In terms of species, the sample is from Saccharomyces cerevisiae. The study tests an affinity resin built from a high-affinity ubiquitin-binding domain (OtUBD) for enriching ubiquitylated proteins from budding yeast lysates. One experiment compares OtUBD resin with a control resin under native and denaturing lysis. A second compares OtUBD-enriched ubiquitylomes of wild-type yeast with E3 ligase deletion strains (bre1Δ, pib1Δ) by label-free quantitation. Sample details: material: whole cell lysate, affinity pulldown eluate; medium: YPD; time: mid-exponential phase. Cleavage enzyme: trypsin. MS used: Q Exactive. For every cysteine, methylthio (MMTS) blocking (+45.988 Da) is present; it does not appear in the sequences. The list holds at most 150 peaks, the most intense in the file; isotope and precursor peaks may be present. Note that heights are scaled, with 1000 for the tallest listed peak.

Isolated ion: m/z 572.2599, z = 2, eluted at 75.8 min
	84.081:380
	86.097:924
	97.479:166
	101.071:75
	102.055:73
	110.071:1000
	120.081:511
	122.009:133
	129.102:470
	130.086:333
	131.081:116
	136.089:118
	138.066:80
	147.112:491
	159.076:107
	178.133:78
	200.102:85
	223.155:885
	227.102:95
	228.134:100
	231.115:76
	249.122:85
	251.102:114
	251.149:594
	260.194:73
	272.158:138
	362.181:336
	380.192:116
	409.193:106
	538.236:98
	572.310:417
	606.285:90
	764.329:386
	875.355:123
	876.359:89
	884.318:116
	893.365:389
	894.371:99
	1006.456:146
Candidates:
1) HIEPEECLK - confident
Modified residues: only the fixed ones
Bonds covered: 7 of 8
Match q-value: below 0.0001
Protein match: Adenine deaminase (AAH1, P53909)
Protein positions: 146-154
Fragment annotation: 84.081: Imm-K-NH3 | 86.097: Imm-L/I | 102.055: Imm-E | 110.071: Imm-H | 129.102: y1-H2O | 130.086: y1-NH3 | 147.112: y1 | 223.155: a2 | 227.102: internal-EP | 251.149: b2 | 260.194: y2 | 362.181: b3-H2O | 380.192: b3 | 409.193: y3 | 538.236: y4 | 606.285: b5 | 764.329: y6 | 875.355: y7-H2O | 876.359: y7-H2O iso1 | 884.318: b7 | 893.365: y7 | 894.371: y7 iso1 | 1006.456: y8